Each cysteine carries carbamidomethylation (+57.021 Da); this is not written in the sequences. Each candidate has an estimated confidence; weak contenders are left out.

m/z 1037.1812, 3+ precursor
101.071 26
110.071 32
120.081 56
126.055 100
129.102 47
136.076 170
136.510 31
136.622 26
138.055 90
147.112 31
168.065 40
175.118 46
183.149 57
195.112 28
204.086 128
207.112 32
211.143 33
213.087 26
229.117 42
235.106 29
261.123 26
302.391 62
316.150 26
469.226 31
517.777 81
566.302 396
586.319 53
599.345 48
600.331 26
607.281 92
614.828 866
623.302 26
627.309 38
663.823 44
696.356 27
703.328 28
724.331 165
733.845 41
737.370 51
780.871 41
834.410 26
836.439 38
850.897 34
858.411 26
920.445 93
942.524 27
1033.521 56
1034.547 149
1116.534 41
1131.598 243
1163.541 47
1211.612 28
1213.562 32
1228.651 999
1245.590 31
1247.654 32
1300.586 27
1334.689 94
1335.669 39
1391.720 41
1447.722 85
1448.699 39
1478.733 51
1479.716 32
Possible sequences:
- FSPIEEAKDVESDLASYPPPTVSSSLTSR 0.99
PTMs: none
Share of listed intensity explained: 70%
Bond coverage: 13 of 28
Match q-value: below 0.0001
Observed mass: 3108.522 Da
Stretches of unproven order: F1-S2, P3-E6, A7-E11, S12-D13, P20-T21, S23-S28
Assignments: 175.118 -> y1, 737.370 -> y7, 836.439 -> y8, 1034.547 -> y10, 517.777 -> y10 2+, 1131.598 -> y11, 566.302 -> y11 2+, 1228.651 -> y12, 614.828 -> y12 2+, 1391.720 -> y13, 696.356 -> y13 2+, 1478.733 -> y14, 235.106 -> b2, 703.328 -> b6, 1245.590 -> b11, 623.302 -> b11 2+, 724.331 -> b13 2+, 780.871 -> b14 2+, 1211.612 -> y12-NH3, 850.897 -> b16-H2O 2+, 207.112 -> a2, 183.149 -> int. PI-CO, 195.112 -> int. PP, 211.143 -> int. PI, 229.117 -> int. VE, 261.123 -> int. YP, 316.150 -> int. VES, 469.226 -> int. PIEE, 120.081 -> immonium F, 136.076 -> immonium Y, 1479.716 -> y14 13C

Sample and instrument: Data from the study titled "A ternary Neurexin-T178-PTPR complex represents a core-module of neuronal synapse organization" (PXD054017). Organisms in this study: Mus musculus and Rattus norvegicus. Cleavage enzyme: trypsin. Fragmentation: HCD.